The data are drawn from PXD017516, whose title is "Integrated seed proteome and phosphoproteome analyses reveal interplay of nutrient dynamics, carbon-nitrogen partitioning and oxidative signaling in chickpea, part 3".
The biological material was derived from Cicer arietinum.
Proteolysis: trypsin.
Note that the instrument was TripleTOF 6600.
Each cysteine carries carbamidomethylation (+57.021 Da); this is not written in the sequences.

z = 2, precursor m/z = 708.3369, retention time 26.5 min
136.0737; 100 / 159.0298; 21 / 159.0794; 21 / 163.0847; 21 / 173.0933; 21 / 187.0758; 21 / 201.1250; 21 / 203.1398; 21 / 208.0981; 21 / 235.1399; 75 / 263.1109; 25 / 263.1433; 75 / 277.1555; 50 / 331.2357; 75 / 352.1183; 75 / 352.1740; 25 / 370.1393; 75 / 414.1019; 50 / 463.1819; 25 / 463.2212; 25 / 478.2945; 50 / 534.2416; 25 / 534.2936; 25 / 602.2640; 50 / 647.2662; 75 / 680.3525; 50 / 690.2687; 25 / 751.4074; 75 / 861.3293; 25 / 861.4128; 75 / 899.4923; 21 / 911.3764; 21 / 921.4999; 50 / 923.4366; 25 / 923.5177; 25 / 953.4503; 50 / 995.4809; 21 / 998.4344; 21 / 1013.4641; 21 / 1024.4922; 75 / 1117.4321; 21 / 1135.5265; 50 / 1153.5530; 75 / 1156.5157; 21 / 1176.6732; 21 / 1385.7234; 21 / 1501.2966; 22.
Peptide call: VYEASDASDFALK
Chance of being right: 99%
Modifications: none
Formula: C63H94N14O23
Error: -1.7 ppm
Cleavages seen: 7 of 12
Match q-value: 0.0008
Precursor neutral mass: 1414.659 Da
Assignments: y3+ 331.2357, y4+ 478.2945, y6+ 680.3525, y7+ 751.4074, y9+ 953.4503, y10+ 1024.4922, y11+ 1153.5530, b2+ 263.1433, b4+ 463.2212, y11-H2O+ 1135.5265, b6-H2O+ 647.2662, a2+ 235.1399, immonium Y 136.0737